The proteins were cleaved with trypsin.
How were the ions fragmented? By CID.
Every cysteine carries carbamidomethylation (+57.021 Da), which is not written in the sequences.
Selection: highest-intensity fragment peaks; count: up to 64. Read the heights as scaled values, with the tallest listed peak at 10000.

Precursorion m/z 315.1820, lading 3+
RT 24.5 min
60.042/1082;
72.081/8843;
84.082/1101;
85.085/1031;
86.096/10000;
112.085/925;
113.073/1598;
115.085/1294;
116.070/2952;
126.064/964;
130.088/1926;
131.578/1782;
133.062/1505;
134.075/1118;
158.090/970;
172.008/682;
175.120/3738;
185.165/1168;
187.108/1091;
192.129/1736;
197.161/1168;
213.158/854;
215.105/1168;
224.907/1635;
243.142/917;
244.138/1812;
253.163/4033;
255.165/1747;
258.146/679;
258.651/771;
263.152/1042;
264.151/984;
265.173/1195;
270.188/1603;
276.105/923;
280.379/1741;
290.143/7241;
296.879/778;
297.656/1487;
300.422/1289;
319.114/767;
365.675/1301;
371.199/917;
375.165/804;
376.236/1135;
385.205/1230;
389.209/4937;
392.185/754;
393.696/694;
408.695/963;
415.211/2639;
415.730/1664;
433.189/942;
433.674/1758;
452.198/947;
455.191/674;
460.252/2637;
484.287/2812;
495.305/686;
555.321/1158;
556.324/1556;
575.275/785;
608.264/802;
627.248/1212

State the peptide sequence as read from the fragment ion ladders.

Charge 3+ and m/z 315.1820 put the neutral mass of the precursor at 942.524 Da.

The y-ion series, read from the C-terminus, with a start of 19.018 (water plus a proton):
y1 175.120: +156.102 = R
y2 290.143: +115.023 = D
y3 389.209: +99.066 = V
y4 460.252: +71.043 = A
y5 575.275: +115.023 = D
Delta (MH+ - last y): 368.26 = a stretch of undetermined residues

From a start of one proton (1.007), the b ions read from the N-terminal end:
b2 270.188: +269.181 = a gap that could be L/I + R
b4 484.287: +214.099 = a gap that could be D + V
b5 555.321: +71.034 = A
What remains between the final b ion and the whole peptide (MH+, less water)? 370.20 = a stretch of undetermined residues

Joining the ladders at b 270.188 and y 575.275: 99.08 = V

Sequence with mass gaps: [gap 269.181]VDAVDR.

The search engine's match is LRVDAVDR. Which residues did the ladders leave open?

LR accounts for the 269.181 gap (calc. 269.185).
Its calculated mass is 942.525 Da, and the precursor gives 942.524.

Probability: 99%
Explained peaks: Imm-V 72.081, Imm-L/I 86.096, Imm-R-NH3 112.085, y1-NH3 158.090, y1 175.120, b2-NH3 253.163, b2 270.188, y2 290.143, y3-H2O 371.199, b7++ 385.205, y3 389.209, y7++ 415.730, y4 460.252, b4 484.287, b5 555.321, y5 575.275